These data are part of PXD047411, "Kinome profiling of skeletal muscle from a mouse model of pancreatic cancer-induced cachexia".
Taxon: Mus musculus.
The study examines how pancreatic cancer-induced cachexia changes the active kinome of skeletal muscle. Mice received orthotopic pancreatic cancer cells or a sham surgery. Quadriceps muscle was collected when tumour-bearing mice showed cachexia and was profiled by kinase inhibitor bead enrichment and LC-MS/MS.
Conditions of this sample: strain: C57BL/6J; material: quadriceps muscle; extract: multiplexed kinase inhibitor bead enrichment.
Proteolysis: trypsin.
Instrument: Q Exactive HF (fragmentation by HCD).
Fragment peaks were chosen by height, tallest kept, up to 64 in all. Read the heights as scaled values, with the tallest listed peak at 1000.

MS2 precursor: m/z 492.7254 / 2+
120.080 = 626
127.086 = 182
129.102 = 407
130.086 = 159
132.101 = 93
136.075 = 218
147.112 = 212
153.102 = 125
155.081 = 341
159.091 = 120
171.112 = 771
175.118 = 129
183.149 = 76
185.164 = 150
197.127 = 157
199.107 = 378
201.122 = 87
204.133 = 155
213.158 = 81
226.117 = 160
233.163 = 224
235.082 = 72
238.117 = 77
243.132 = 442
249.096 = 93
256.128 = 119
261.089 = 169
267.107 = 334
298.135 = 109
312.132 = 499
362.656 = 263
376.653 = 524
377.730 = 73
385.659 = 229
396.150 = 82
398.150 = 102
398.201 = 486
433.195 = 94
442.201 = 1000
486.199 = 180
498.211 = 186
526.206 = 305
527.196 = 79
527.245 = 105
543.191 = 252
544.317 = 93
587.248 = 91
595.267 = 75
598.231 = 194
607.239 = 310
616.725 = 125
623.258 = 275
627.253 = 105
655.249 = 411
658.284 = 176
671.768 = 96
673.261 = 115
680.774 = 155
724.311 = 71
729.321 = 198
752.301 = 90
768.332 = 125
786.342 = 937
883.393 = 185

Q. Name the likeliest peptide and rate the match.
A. TPGAMEHEL [confident, 99%]

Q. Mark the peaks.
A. 442.201 y8++ | 786.342 y7 | 171.112 a2 | 398.201 y3 | 243.132 y2-H2O | 199.107 b2 | 623.258 internal PGAMEH | 362.656 b7++ | 729.321 y6 | 883.393 y8 | 486.199 internal PGAME | 658.284 y5 | 226.117 internal PGA | 768.332 y7-H2O | 256.128 b3 | 527.245 y4 | 398.150 internal MEH | 433.195 y8-H2O++ | 132.101 y1 | 587.248 b6 | 396.150 internal EHE | 238.117 b3-H2O | 724.311 b7